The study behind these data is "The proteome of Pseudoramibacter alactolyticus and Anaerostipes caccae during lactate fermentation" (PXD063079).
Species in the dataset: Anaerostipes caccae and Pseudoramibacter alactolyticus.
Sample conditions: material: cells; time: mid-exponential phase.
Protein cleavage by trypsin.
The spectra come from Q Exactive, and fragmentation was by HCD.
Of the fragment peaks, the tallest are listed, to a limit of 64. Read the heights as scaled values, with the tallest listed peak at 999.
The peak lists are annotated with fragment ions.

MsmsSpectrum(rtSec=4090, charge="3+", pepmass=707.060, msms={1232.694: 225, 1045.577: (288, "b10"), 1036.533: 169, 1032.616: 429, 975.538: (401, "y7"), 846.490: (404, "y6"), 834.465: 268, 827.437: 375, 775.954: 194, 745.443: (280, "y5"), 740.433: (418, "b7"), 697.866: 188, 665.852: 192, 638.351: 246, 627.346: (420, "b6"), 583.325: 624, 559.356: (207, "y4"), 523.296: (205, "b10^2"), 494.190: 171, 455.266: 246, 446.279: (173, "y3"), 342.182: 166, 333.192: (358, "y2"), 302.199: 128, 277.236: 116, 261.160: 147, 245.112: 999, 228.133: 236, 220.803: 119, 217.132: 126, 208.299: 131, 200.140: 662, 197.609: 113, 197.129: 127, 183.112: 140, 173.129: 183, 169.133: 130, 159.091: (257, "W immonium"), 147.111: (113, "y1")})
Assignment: AQKGEILFGTVETWLIWK, almost certain
Formula: C102H155N23O26; Matched intensity: 34%; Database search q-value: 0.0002; Source protein: Glycerol kinase (glpK, B0MEE8)